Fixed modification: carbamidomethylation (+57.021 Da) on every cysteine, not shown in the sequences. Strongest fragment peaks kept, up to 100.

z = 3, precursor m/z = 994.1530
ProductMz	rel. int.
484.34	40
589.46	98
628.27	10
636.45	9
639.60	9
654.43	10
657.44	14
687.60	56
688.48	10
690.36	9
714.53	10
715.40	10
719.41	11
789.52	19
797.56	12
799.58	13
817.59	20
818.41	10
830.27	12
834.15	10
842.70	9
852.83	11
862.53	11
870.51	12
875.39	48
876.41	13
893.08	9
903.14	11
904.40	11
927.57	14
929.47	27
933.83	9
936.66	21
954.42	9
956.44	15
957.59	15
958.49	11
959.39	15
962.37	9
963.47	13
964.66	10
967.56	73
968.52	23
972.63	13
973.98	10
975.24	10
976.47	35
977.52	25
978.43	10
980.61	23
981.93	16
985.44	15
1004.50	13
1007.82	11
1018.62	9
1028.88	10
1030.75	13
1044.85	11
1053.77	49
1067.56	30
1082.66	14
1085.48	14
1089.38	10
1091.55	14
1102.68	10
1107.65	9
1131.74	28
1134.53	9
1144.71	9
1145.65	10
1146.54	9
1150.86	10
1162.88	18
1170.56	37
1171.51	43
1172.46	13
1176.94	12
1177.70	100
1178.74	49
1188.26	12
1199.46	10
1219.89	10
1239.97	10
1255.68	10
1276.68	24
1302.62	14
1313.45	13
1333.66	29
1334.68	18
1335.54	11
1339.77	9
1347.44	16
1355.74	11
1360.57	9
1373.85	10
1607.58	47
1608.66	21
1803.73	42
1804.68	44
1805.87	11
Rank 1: TM[Oxidation]LEDLGVEDDDEEPVPLPNVNAAILR
Confidence in the match: strong, 90%
Modified residues: oxidation on M2; Chemical formula: C127H206N32O48S; Calculated monoisotopic mass: 2979.4383 Da; Mass error: -0.4 ppm; Bond coverage: 10 of 26; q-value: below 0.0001; Observed mass: 2979.437 Da; Order taken from the database: T1-D5, G7-V8, D10-E14, P17-L18, N20-V21, N22-R27
Peak identities: y9++ (484.34), y11++ (589.46), y6+ (657.44), y13++ (687.60), b6+ (719.41), b15++ (852.83), y8+ (870.51), b8+ (875.39), b8+ M+1 (876.41), y9+ (967.56), y9+ M+1 (968.52), a9+ (976.47), b9+ (1004.50), y19++ (1053.77), y21++ (1131.74), y11+ (1177.70), y11+ M+1 (1178.74), y22++ (1188.26), y12+ (1276.68), y13+ (1373.85), b14+ (1607.58), b14+ M+1 (1608.66), b16+ (1803.73), b16+ M+1 (1804.68)

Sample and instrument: Taxonomy: Magallana gigas. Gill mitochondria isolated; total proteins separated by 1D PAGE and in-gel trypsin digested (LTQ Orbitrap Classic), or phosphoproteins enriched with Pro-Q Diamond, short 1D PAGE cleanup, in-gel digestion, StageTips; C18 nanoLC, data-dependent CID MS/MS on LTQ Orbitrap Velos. The sample: material: gill mitochondria; extract: phosphoprotein-enriched mitochondrial proteins. Enzyme: trypsin. Fragment m/z values are accurate only to about 0.5.